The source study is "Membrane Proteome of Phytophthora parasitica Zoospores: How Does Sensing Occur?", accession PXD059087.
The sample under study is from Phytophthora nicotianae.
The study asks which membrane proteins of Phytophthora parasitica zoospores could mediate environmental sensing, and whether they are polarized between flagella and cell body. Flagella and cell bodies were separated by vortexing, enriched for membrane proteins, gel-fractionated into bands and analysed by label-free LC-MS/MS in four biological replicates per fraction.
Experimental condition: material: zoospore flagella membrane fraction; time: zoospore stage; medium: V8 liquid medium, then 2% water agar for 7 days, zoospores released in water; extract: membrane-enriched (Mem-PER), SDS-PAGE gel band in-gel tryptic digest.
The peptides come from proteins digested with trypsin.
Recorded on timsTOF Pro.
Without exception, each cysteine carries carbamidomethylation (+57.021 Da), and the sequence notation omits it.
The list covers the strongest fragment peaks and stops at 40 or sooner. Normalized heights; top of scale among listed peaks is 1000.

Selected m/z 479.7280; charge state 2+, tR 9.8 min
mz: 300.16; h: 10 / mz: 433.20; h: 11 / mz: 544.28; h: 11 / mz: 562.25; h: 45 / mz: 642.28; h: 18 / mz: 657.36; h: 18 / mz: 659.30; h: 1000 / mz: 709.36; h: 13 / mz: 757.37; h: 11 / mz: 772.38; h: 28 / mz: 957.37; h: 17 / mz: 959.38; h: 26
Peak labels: 433.20 y3; 562.25 y4; 659.30 y5; 772.38 y6; 300.16 b3; 642.28 y5-NH3
Sequence: DAIPEEER (firm)
Modified residues: none
Elemental formula: C39H63N11O17
Monoisotopic mass: 957.4403 Da
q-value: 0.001
Neutral mass: 957.441 Da
Order not fixed by the main ion series: D1-A2, E6-R8